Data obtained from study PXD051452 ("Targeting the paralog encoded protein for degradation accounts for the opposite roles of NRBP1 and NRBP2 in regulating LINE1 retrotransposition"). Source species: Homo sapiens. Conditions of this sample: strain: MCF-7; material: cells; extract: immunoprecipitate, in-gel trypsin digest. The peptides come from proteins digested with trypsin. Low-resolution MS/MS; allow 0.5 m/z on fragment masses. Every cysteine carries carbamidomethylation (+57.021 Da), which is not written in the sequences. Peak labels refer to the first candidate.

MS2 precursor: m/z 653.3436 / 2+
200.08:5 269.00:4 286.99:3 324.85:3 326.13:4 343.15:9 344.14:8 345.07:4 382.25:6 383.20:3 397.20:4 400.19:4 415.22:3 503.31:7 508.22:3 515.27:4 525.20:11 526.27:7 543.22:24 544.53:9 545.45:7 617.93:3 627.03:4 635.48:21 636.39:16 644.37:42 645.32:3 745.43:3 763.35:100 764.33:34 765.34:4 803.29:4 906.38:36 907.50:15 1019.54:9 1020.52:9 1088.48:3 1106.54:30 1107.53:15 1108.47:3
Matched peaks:
mz,ion
503.31,y5
763.35,y7
906.38,y8
1019.54,y9
1106.54,y10
617.93,y11++
200.08,b2
286.99,b3
400.19,b4
543.22,b5
803.29,b7
745.43,y7-H2O
1088.48,y10-H2O
269.00,b3-H2O
525.20,b5-H2O
515.27,a5
644.37,p-H2O++
764.33,y7 M+1
907.50,y8 M+1
1107.53,y10 M+1
Likeliest peptide: AQSLE[Methyl]PYGTGLR
Posterior probability: 90%
Alternative assignments: none
Theoretical neutral mass: 1304.6725 Da | Mass error: +0.1 ppm | Matched intensity: 73% | Backbone bonds with an ion: 6 of 11 | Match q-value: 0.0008 | Protein: KN motif and ankyrin repeat domain-containing protein 2 (KANK2, Q63ZY3) | Species: Homo sapiens | Precursor neutral mass: 1304.673 Da | Order not fixed by the main ion series: P6-Y7, G8-R12